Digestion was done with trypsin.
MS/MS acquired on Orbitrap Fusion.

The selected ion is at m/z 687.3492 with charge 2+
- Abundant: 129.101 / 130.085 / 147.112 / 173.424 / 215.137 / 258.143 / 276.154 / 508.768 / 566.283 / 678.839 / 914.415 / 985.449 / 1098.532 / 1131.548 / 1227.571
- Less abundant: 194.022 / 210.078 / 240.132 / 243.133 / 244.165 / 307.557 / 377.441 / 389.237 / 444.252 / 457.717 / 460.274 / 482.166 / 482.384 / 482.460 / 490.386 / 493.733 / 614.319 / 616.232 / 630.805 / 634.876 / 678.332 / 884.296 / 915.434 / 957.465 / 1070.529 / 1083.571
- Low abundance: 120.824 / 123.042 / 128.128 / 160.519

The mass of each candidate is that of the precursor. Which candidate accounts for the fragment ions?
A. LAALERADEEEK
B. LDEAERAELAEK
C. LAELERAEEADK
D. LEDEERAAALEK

LEDEERAAALEK, candidate D.

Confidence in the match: near certain, 99%
Interpreted peaks: 1227.571 b11 | 1098.532 b10 | 985.449 b9 | 147.112 y1 | 276.154 y2 | 129.101 y1-H2O | 566.283 y10²⁺ | 508.768 y9²⁺ | 1131.548 y10 | 678.839 parent-NH3²⁺ | 914.415 b8 | 130.085 y1-NH3 | 258.143 y2-H2O | 215.137 a2 | 630.805 y11²⁺ | 678.332 parent-H2O²⁺ | 243.133 b2 | 389.237 y3 | 460.274 y4 | 444.252 y8²⁺ | 457.717 b8²⁺ | 616.232 b5